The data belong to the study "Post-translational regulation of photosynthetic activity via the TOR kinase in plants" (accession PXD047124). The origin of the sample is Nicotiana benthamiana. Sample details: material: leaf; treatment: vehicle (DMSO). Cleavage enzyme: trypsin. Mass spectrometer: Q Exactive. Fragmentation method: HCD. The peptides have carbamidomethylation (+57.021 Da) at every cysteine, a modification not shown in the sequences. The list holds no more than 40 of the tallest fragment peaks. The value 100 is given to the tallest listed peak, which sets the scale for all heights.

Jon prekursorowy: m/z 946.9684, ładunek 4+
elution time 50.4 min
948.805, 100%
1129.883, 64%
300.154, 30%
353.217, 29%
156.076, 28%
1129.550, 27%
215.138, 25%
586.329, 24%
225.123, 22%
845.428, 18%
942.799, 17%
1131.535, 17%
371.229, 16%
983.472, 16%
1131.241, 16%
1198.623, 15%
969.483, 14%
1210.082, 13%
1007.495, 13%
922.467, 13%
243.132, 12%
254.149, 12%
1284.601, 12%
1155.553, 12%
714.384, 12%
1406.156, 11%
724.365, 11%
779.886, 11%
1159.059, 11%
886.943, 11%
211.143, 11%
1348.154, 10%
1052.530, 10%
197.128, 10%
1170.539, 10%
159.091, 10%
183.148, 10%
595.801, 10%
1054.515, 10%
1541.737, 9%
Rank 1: ELGVPIVMHDYLTGGFTANTSLAHYCRDNGLLLH
Chance of being right: 60%
Precursor neutral mass: 3783.844 Da
Peak identities: y1 = 156.076; a2 = 215.138; b2-H2O = 225.123; b2 = 243.132; int. GVP = 254.149; b3 = 300.154; y30^3 = 1129.550; y30^3 13C = 1129.883